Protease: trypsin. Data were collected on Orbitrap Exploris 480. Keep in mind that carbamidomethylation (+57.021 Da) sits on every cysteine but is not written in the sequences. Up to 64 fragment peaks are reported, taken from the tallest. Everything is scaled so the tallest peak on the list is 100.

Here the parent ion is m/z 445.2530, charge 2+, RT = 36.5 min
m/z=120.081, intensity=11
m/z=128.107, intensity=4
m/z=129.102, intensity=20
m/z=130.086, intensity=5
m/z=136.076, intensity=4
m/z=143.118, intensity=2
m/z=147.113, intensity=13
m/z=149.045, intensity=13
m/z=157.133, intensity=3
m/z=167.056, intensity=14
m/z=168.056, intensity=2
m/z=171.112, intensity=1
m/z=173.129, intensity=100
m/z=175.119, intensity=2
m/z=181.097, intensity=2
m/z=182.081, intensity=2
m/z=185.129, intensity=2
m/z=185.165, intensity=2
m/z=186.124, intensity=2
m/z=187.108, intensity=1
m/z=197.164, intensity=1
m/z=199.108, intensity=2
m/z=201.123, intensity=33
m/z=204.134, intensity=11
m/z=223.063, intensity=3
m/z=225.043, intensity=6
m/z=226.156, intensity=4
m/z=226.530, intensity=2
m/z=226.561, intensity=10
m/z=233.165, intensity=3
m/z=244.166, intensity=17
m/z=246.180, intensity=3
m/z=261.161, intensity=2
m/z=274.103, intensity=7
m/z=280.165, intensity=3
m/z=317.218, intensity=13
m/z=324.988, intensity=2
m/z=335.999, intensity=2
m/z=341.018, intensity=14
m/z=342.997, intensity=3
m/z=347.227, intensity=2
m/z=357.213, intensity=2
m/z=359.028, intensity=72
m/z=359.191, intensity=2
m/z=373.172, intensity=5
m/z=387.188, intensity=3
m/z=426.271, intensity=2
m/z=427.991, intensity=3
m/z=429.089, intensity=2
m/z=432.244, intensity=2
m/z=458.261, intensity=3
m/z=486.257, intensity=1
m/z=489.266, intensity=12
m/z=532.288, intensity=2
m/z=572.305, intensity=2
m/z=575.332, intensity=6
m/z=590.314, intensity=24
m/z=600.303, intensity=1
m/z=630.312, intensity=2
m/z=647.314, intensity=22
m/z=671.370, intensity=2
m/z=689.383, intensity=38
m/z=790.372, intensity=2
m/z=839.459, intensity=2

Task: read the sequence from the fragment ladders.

With a charge of 2+, the precursor at m/z 445.2530 amounts to 888.491 Da as a neutral molecule.

Beginning at water plus a proton (19.018), read the y ions from the C-terminus:
y1 147.113: +128.095 = K
y2 204.134: +57.021 = G
y3 317.218: +113.084 = L/I
y4 432.244: +115.026 = D
y5 489.266: +57.022 = G
y6 590.314: +101.048 = T
y7 689.383: +99.069 = V
From the last y ion to the whole peptide (MH+): 200.12 = a gap that may be L/I + S, or T + V (this step gives no order)

b series, N-terminal residue first, counted from a proton (1.007):
b2 201.123: +200.116 = a gap that may be L/I + S, or T + V (this step gives no order)
b(n) 458.261: +257.138 = a gap that may be E + K, or R + T (this step gives no order)

The steps fix (200.116 Da)VTGDLGK, where a mass stands for residues that they leave open. Read L as L or I.

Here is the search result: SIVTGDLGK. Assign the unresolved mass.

200.116 = SI (calculated 200.116)
The whole peptide comes to 888.492 Da, against 888.491 measured.

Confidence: high
Ions assigned:
173.129	a2
689.383	y7
201.123	b2
590.314	y6
129.102	y1-18
317.218	y3
147.113	y1
489.266	y5
204.134	y2
274.103	int. TGD
130.086	y1-17
373.172	int. VTGD
387.188	int. TGDL
458.261	b5
671.370	y7-18
186.124	y2-18
432.244	y4
143.118	int. LG-28
572.305	y6-18
171.112	int. LG
187.108	y2-17